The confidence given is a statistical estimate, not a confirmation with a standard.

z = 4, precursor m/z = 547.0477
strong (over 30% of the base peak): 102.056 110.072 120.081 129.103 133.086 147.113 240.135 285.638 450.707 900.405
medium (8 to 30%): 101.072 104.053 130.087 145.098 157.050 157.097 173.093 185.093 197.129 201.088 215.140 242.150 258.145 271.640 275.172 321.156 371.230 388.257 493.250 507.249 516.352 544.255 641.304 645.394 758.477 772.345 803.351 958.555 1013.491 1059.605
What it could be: {"PSFTHAMQLLTAEIEKIQK": "99%"}
Modified residues: none | Formula: C98H161N25O29S | Intensity explained: 84% | Cleavages seen: 14 of 18 | Protein's organism: Homo sapiens | Measured neutral mass: 2184.162 Da
What each peak is:
| m/z | ion |
|---|---|
| 147.113 | y1 |
| 275.172 | y2 |
| 388.257 | y3 |
| 516.352 | y4 |
| 645.394 | y5 |
| 758.477 | y6 |
| 958.555 | y8 |
| 1059.605 | y9 |
| 185.093 | b2 |
| 285.638 | b5²⁺ |
| 641.304 | b6 |
| 321.156 | b6²⁺ |
| 772.345 | b7 |
| 900.405 | b8 |
| 450.707 | b8²⁺ |
| 1013.491 | b9 |
| 507.249 | b9²⁺ |
| 129.103 | y1-H2O |
| 130.087 | y1-NH3 |
| 258.145 | y2-NH3 |
| 371.230 | y3-NH3 |
| 157.097 | a2 |
| 145.098 | int TA-CO |
| 173.093 | int TA |
| 197.129 | int LT-H2O |
| 201.088 | int AE |
| 215.140 | int LT |
| 242.150 | int QL |
| 101.072 | imm Q |
| 102.056 | imm E |
| 104.053 | imm M |
| 110.072 | imm H |
| 120.081 | imm F |

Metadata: Source organism: Homo sapiens. Method used for fragmentation: HCD.